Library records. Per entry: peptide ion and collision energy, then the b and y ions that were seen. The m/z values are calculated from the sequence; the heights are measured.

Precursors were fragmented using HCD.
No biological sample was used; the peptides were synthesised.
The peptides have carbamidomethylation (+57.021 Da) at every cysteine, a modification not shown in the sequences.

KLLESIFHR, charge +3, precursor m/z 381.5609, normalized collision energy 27
x=156.593 y=60 y2++
x=175.119 y=180 y1
x=230.127 y=190 y3++
x=242.186 y=20 b2
x=286.669 y=30 y4++
x=312.178 y=370 y2
x=355.270 y=30 b3
x=394.706 y=40 y6++
x=451.248 y=150 y7++
x=459.246 y=999 y3
x=484.313 y=60 b4
x=507.790 y=100 y8++
x=571.345 y=190 b5
x=572.330 y=160 y4
x=659.362 y=320 y5
x=684.429 y=60 b6
x=788.405 y=300 y6
x=901.489 y=60 y7

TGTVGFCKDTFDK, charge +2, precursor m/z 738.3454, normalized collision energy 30
x=147.113 y=290 y1
x=159.076 y=100 b2
x=260.124 y=460 b3
x=262.140 y=270 y2
x=359.193 y=30 b4
x=409.208 y=110 y3
x=510.256 y=250 y4
x=530.742 y=30 y8++
x=559.253 y=330 y9++
x=608.787 y=390 y10++
x=625.283 y=140 y5
x=659.311 y=230 y11++
x=687.822 y=230 y12++
x=753.378 y=110 y6
x=913.408 y=320 y7
x=966.435 y=120 b9
x=1060.477 y=230 y8
x=1117.498 y=999 y9
x=1214.551 y=40 b11
x=1216.567 y=160 y10
x=1329.578 y=120 b12

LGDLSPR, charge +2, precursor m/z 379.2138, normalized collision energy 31
x=171.113 y=130 b2
x=175.119 y=110 y1
x=272.172 y=90 y2
x=286.140 y=150 b3
x=359.204 y=210 y3
x=472.288 y=599 y4
x=587.315 y=370 y5
x=644.336 y=999 y6

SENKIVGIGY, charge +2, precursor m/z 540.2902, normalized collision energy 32
x=182.081 y=699 y1
x=217.082 y=150 b2
x=239.103 y=999 y2
x=331.125 y=50 b3
x=352.187 y=30 y3
x=364.701 y=10 b7++
x=409.208 y=30 y4
x=459.220 y=90 b4
x=508.277 y=30 y5
x=572.304 y=140 b5
x=671.372 y=90 b6
x=728.394 y=200 b7
x=749.456 y=20 y7
x=841.478 y=90 b8
x=863.499 y=60 y8
x=898.499 y=30 b9

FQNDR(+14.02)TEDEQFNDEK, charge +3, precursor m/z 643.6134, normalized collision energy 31
x=147.113 y=80 y1
x=276.134 y=140 b2
x=276.155 y=80 y2
x=391.182 y=60 y3
x=505.225 y=120 y4
x=510.723 y=30 b8++
x=639.273 y=20 b10++
x=652.294 y=190 y5
x=712.818 y=60 y11++
x=770.332 y=90 y12++
x=780.352 y=60 y6
x=827.342 y=999 b13++
x=891.382 y=250 y14++
x=909.395 y=90 y7
x=1020.438 y=30 b8
x=1149.481 y=100 b9

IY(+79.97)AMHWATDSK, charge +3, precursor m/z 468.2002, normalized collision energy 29
x=147.113 y=210 y1
x=175.090 y=10 y3++
x=234.145 y=999 y2
x=348.632 y=110 b5++
x=349.172 y=70 y3
x=354.172 y=20 y6++
x=357.121 y=190 b2
x=422.701 y=100 y7++
x=428.158 y=280 b3
x=441.672 y=160 b6++
x=450.219 y=180 y4
x=477.191 y=100 b7++
x=521.257 y=410 y5
x=523.740 y=110 y9++
x=559.199 y=170 b4
x=585.228 y=260 b9++
x=645.255 y=559 y10++
x=696.258 y=430 b5
x=707.336 y=330 y6
x=844.395 y=90 y7
x=882.337 y=50 b6
x=953.374 y=50 b7
x=975.435 y=10 y8

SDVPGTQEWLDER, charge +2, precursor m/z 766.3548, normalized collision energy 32
x=175.119 y=50 y1
x=203.066 y=110 b2
x=302.135 y=50 b3
x=304.162 y=410 y2
x=419.188 y=70 y3
x=532.273 y=70 y4
x=538.754 y=10 y8++
x=615.791 y=999 y10++
x=665.325 y=50 y11++
x=718.352 y=160 y5
x=847.394 y=160 y6
x=975.453 y=110 y7
x=1076.501 y=90 y8
x=1133.522 y=230 y9
x=1230.575 y=480 y10

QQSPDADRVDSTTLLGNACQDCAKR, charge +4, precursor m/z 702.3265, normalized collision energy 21
x=257.124 y=222 b2
x=590.253 y=888 y10++
x=646.795 y=777 y11++
x=727.344 y=111 y19+++
x=751.023 y=333 y20+++
x=753.861 y=333 y13++
x=789.366 y=111 y21+++
x=821.717 y=999 y22+++
x=847.901 y=222 y15++
x=850.727 y=999 y23+++
x=905.415 y=111 y16++

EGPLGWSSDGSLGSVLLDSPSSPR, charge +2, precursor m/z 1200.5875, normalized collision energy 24
x=175.119 y=30 y1
x=272.172 y=320 y2
x=284.124 y=60 b3
x=359.204 y=150 y3
x=397.208 y=50 b4
x=446.236 y=40 y4
x=454.230 y=110 b5
x=543.289 y=679 y5
x=630.321 y=999 y6
x=640.309 y=420 b6
x=727.341 y=150 b7
x=745.348 y=689 y7
x=814.373 y=60 b8
x=858.432 y=559 y8
x=880.937 y=10 y18++
x=929.400 y=190 b9
x=971.516 y=589 y9
x=973.976 y=80 y19++
x=986.421 y=40 b10
x=1002.487 y=150 y20++
x=1070.584 y=150 y10
x=1073.453 y=70 b11
x=1107.556 y=330 y22++
x=1136.066 y=40 y23++
x=1157.616 y=160 y11
x=1186.537 y=130 b12
x=1214.638 y=569 y12
x=1243.559 y=50 b13
x=1327.722 y=180 y13
x=1330.591 y=40 b14
x=1414.754 y=80 y14
x=1429.659 y=90 b15
x=1471.775 y=250 y15
x=1542.743 y=90 b16
x=1586.802 y=110 y16
x=1655.828 y=80 b17
x=1673.834 y=170 y17
x=1760.866 y=340 y18
x=1770.854 y=100 b18
x=1857.886 y=40 b19
x=1946.945 y=60 y19

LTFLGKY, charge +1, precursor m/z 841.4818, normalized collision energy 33
x=182.081 y=73 y1
x=215.139 y=390 b2
x=310.176 y=804 y2
x=362.207 y=707 b3
x=367.198 y=999 y3
x=475.292 y=146 b4
x=480.282 y=560 y4
x=532.313 y=122 b5
x=627.350 y=366 y5
x=660.408 y=73 b6
x=728.398 y=97 y6

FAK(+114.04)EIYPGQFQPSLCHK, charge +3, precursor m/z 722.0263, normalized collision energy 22
x=147.113 y=70 y1
x=219.113 y=130 b2
x=371.189 y=180 y6++
x=435.219 y=40 y7++
x=444.202 y=70 y3
x=461.251 y=230 b3
x=508.753 y=90 y8++
x=557.286 y=120 y4
x=572.782 y=40 y9++
x=574.790 y=90 b9++
x=590.293 y=80 b4
x=644.318 y=50 y5
x=648.325 y=190 b10++
x=649.819 y=649 y11++
x=703.377 y=340 b5
x=712.354 y=270 b11++
x=731.351 y=330 y12++
x=741.371 y=999 y6
x=787.893 y=130 y13++
x=852.414 y=390 y14++
x=866.441 y=410 b6
x=869.430 y=80 y7
x=973.483 y=250 y15++
x=1009.002 y=60 y16++
x=1016.498 y=160 y8
x=1148.573 y=150 b9
x=1295.642 y=90 b10

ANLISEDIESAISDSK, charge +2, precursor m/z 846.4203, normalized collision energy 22
x=147.113 y=15 y1
x=186.087 y=250 b2
x=234.145 y=73 y2
x=299.171 y=823 b3
x=349.172 y=73 y3
x=412.255 y=411 b4
x=436.204 y=397 y4
x=499.287 y=73 b5
x=549.288 y=118 y5
x=620.325 y=73 y6
x=628.330 y=44 b6
x=697.338 y=59 y13++
x=707.357 y=206 y7
x=743.357 y=73 b7
x=753.880 y=147 y14++
x=836.400 y=279 y8
x=856.441 y=73 b8
x=949.484 y=103 y9
x=985.484 y=59 b9
x=1064.511 y=220 y10
x=1072.516 y=29 b10
x=1143.553 y=44 b11
x=1193.553 y=191 y11
x=1256.637 y=88 b12
x=1280.585 y=999 y12
x=1393.669 y=264 y13
x=1458.696 y=15 b14
x=1506.753 y=29 y14

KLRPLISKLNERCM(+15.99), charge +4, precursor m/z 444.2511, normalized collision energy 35
x=166.053 y=355 y1
x=242.186 y=22 b2
x=326.084 y=89 y2
x=350.578 y=11 b9+++
x=363.139 y=22 y5++
x=398.287 y=22 b3
x=404.774 y=78 b7++
x=419.681 y=33 y6++
x=459.572 y=22 y11+++
x=468.821 y=33 b8++
x=482.185 y=133 y3
x=483.640 y=22 b12+++
x=483.728 y=67 y7++
x=511.606 y=133 y12+++
x=525.363 y=33 b9++
x=527.244 y=178 y8++
x=549.301 y=999 y13+++
x=583.786 y=89 y9++
x=608.424 y=22 b5
x=611.228 y=178 y4
x=640.328 y=22 y10++
x=688.855 y=44 y11++
x=721.508 y=22 b6
x=725.271 y=333 y5
x=808.540 y=133 b7
x=838.355 y=133 y6
x=966.450 y=11 y7
x=1053.482 y=22 y8